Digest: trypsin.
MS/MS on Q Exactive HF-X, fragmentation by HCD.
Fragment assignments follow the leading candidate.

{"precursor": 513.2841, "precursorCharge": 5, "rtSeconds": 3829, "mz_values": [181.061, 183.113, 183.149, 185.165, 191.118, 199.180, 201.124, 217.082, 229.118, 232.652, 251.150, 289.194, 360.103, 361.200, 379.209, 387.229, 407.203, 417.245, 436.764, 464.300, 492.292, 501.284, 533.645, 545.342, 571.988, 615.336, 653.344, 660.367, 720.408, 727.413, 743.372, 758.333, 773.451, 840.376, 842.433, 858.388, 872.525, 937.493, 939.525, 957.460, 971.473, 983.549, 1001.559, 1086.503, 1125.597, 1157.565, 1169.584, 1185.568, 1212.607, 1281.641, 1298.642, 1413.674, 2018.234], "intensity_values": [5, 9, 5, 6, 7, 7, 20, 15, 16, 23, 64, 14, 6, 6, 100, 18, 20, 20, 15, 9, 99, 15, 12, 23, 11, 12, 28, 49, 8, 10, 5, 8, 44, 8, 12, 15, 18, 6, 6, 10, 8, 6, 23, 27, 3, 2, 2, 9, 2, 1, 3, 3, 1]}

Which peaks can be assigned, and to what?
417.245 = y_4 | 545.342 = y_5 | 660.367 = y_6 | 773.451 = y_7 | 387.229 = y_7(2+) | 872.525 = y_8 | 436.764 = y_8(2+) | 1001.559 = y_9 | 501.284 = y_9(2+) | 533.645 = y_14(3+) | 571.988 = y_15(3+) | 653.344 = y_17(3+) | 251.150 = b_2 | 379.209 = b_3 | 492.292 = b_4 | 720.408 = b_6 | 201.124 = y_2-17 | 983.549 = y_9-18 | 361.200 = b_3-18 | 464.300 = a_4 | 229.118 = LD internal | 360.103 = DED internal

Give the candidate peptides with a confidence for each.
LHQLLDEDLRQTVEVLDKAQAK
Match probability: 0.99
Other candidates: none in contention

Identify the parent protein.
E3 ubiquitin-protein ligase TRIM8 (Trim8, Q99PJ2), residues 239 to 260.

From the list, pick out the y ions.
y4, y5, y6, y7, y8, y9, y14, y15 and y17.

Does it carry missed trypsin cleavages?
Yes, 2; the enzyme did not cut after R10 and K18.

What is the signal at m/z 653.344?
Ion: y_17(3+). m/z: 653.344. Corresponds to the last 17 residues (DEDLRQTVEVLDKAQAK), charge 3+.